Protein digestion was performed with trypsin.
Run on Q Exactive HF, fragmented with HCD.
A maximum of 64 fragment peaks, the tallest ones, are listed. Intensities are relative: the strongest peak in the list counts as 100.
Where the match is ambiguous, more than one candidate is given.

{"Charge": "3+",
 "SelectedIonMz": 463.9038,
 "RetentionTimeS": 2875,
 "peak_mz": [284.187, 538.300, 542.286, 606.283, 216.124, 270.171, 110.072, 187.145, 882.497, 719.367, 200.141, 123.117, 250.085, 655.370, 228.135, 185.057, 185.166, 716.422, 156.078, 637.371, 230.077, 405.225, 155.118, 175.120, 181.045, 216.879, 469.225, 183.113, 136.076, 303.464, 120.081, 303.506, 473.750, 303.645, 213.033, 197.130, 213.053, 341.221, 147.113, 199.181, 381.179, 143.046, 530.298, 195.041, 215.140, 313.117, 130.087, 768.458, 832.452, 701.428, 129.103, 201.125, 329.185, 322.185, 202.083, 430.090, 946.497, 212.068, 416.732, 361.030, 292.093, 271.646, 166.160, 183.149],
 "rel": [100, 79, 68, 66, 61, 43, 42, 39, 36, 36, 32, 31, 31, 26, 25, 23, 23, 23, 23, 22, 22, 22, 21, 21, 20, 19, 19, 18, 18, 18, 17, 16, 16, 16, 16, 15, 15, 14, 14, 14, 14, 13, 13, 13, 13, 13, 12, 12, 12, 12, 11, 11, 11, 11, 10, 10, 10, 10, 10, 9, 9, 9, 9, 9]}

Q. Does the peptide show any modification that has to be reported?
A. Yes, the peptide bears oxidation on M9.

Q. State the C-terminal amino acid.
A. Arginine, written R.

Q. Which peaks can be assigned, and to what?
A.
175.120  y1
322.185  y2
469.225  y3
606.283  y4
303.645  y4++
719.367  y5
832.452  y6
416.732  y6++
946.497  y7
473.750  y7++
530.298  y8++
230.077  b2
405.225  y3-CH4SO
542.286  y4-CH4SO
271.646  y4-CH4SO++
655.370  y5-CH4SO
768.458  y6-CH4SO
882.497  y7-CH4SO
212.068  b2-H2O
213.053  b2-NH3
313.117  b3-H2O
202.083  a2
329.185  internal-NTI
341.221  internal-INL
110.072  imm(H)
120.081  imm(F)

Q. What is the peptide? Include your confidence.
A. DNTINLIHM[+15.9949]FR
Confidence: 99%

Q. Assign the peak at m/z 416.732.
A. Identity of m/z 416.732: y6++ - the last 6 residues (LIHMFR), charge 2+.

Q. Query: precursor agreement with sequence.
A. Calc. m/z 463.9030, error +1.8 ppm.